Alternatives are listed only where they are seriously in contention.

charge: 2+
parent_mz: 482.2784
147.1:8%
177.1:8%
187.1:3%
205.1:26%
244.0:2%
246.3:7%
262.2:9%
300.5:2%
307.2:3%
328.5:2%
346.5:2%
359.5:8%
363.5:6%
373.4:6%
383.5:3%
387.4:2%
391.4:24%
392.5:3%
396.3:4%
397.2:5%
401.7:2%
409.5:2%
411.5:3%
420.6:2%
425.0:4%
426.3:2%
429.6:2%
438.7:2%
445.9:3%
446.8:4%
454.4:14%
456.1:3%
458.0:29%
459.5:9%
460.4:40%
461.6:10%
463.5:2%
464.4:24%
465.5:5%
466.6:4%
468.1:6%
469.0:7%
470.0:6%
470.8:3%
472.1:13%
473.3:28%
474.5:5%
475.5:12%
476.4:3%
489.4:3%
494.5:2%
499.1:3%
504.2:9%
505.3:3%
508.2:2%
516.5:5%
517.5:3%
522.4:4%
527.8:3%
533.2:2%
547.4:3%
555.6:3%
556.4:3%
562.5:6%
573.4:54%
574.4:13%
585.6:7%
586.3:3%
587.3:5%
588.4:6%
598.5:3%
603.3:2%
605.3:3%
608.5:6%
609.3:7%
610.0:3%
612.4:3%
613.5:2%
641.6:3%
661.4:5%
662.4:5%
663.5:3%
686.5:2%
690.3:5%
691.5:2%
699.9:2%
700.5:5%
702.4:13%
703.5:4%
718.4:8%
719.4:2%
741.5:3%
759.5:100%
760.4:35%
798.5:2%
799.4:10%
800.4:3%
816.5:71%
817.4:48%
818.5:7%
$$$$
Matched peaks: y(7) 759.5 | y(8) 816.5 | y(5) 573.4 | y(4) 460.4 | y(7) 13C 760.4 | precursor-18^2 473.3 | b(2) 205.1 | y(6) 702.4 | y(5) 13C 574.4 | y(4) 13C 461.6 | b(8)-18 799.4 | b(3) 262.2 | b(5) 504.2 | y(1) 147.1 | a(2) 177.1 | b(7) 718.4 | b(6)-18 587.3 | y(6) 13C 703.5 | y(5)-17 556.4 | b(5) 13C 505.3 | b(6) 605.3 | b(8)-18 13C 800.4 | b(2)-18 187.1 | y(8)-18 798.5 | b(7) 13C 719.4
Sequences that fit:
1. FGGEITLVK	99%
PTMs: none; Molecular formula: C45H74N10O13; Precursor error: -1.5 ppm; Cleavages seen: 8 of 8; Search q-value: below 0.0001; Observed mass: 962.542 Da

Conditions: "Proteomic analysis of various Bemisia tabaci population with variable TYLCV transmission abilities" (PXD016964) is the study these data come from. The sample analysed here came from Bemisia tabaci. Experimental condition: material: whole adult insects; medium: cotton seedlings. The protein sample was treated with trypsin for digestion. Acquisition was done on LTQ Orbitrap Velos. Fragment tolerance: 0.5 m/z.